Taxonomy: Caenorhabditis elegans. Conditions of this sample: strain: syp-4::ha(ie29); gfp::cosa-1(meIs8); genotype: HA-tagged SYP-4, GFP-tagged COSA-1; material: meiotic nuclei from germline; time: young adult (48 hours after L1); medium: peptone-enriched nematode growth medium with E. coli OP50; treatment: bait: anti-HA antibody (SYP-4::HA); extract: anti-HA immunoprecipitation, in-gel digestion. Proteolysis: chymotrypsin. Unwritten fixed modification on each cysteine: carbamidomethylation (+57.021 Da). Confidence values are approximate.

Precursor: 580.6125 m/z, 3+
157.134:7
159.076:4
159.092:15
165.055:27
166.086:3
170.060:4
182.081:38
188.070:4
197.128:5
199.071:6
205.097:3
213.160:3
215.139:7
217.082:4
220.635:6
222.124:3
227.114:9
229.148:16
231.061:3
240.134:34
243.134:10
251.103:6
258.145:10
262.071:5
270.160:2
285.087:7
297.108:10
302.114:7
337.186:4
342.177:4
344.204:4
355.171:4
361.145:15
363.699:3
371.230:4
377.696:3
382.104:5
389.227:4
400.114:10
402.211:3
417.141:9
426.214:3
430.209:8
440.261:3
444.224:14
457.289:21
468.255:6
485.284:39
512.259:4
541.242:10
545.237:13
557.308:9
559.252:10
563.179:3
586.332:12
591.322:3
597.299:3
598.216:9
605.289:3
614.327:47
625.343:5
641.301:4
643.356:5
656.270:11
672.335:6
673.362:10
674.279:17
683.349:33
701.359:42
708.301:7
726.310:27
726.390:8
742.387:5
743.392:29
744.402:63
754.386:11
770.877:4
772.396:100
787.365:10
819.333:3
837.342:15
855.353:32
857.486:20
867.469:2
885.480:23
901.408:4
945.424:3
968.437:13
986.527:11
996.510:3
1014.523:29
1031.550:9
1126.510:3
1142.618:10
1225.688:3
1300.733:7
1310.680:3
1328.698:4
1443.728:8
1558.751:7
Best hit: SRQIESAIEKWDDY (prob. 99%)
Molecular formula: C76H114N20O27
Theoretical neutral mass: 1738.8162 Da
Precursor mass error: -0.3 ppm
Organism: Caenorhabditis elegans
Order not fixed by the main ion series: S1-I4
Peak annotations: 159.076 [internal SA], 159.092 [imm. W], 182.081 [y1], 199.071 [internal ES-H2O], 215.139 [internal IE-CO], 217.082 [internal ES], 227.114 [b2-NH3], 231.061 [internal DD], 240.134 [internal EK-H2O], 243.134 [internal IE], 258.145 [internal EK], 297.108 [y2], 302.114 [internal WD], 342.177 [b6-H2O++], 344.204 [a3], 355.171 [b3-NH3], 371.230 [internal IEK], 377.696 [b7-H2O++], 417.141 [internal WDD], 426.214 [internal EKW-H2O], 430.209 [internal KWD], 444.224 [internal EKW], 457.289 [a4], 468.255 [b4-NH3], 485.284 [b4], 545.237 [internal KWDD], 557.308 [internal IEKW], 559.252 [internal EKWD], 586.332 [a5], 597.299 [b5-NH3], 598.216 [y4], 614.327 [b5], 673.362 [a6], 683.349 [b6-H2O], 701.359 [b6], 708.301 [y5-H2O], 726.310 [y5], 744.402 [a7], 754.386 [b7-H2O], 770.877 [b13-H2O++], 772.396 [b7], 837.342 [y6-H2O], 855.353 [y6], 857.486 [a8], 867.469 [b8-H2O], 885.480 [b8], 968.437 [y7], 986.527 [a9], 996.510 [b9-H2O], 1014.523 [b9], 1126.510 [y9], 1142.618 [b10], 1310.680 [b11-H2O], 1328.698 [b11], 1443.728 [b12], 1558.751 [b13]